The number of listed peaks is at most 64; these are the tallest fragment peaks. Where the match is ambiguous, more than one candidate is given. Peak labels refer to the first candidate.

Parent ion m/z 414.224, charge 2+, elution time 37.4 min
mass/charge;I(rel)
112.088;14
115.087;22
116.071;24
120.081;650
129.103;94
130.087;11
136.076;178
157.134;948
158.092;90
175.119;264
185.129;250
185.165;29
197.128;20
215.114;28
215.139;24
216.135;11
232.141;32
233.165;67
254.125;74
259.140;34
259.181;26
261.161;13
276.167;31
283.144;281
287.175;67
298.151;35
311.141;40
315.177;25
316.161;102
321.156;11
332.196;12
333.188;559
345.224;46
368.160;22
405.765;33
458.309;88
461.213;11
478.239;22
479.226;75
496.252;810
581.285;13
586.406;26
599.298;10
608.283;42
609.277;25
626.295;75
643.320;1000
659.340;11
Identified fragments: 175.119 y1 +R, 276.167 y2 +T, 333.188 y3 +G, 496.252 y4 +Y, 643.320 y5 +F, 185.129 b2 +AL, 332.196 b3 +F, 158.092 y1-NH3, 259.140 y2-NH3, 315.177 y3-H2O, 316.161 y3-NH3, 478.239 y4-H2O, 479.226 y4-NH3, 626.295 y5-NH3, 157.134 a2, 233.165 internal LF-CO, 261.161 internal LF, 283.144 internal FY-CO, 311.141 internal FY, 368.160 internal FYG, 112.088 imm R-NH3, 120.081 imm F, 136.076 imm Y
Interpretation: ALFYGTR
ID confidence: 99%
Chemical formula: C39H58N10O10 | Theoretical neutral mass: 826.4337 Da | Cleavages seen: 5 of 6 | Source protein: Histone-lysine N-methyltransferase SMYD3 (SMYD3, Q9H7B4) | Protein positions: 347-353 | Order not fixed by the main ion series: A1-L2

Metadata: organism=Homo sapiens. The fragments were produced by HCD.